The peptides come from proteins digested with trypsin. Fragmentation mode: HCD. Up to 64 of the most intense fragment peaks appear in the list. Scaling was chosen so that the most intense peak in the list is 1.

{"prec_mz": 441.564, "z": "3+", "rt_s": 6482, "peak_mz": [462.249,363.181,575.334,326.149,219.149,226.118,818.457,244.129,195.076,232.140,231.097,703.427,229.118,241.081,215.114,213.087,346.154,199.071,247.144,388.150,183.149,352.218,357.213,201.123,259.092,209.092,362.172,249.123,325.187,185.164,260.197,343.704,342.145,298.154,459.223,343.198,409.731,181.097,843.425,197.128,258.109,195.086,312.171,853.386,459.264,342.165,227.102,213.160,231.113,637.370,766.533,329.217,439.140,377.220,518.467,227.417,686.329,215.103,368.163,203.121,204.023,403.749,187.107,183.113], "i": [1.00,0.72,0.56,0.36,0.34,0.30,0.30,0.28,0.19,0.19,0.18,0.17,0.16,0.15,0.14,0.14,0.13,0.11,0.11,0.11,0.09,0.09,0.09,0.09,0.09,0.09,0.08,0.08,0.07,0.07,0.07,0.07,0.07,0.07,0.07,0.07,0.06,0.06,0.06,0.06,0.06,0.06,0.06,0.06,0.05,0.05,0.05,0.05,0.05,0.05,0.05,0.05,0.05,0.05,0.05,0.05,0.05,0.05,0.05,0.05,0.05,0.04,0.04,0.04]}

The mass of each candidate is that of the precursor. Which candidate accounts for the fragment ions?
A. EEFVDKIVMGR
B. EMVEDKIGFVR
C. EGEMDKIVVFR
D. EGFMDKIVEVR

Pick A, EEFVDKIVMGR.

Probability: 99%
Marked peaks: y4 at 462.25, y3 at 363.18, y5 at 575.33, int FV-CO at 219.15, y7 at 818.46, int DK at 244.13, y2 at 232.14, a2 at 231.10, y6 at 703.43, b2-H2O at 241.08, y2-NH3 at 215.11, y3-NH3 at 346.15, int FV at 247.14, b3-H2O at 388.15, y6²⁺ at 352.22, int DKI at 357.21, b2 at 259.09, int FVD at 362.17, int IV-CO at 185.16, y6-NH3²⁺ at 343.70, int VDK at 343.20, y7²⁺ at 409.73, b7-H2O at 843.43, y8²⁺ at 459.26, int IV at 213.16, int VD at 215.10, int VD-CO at 187.11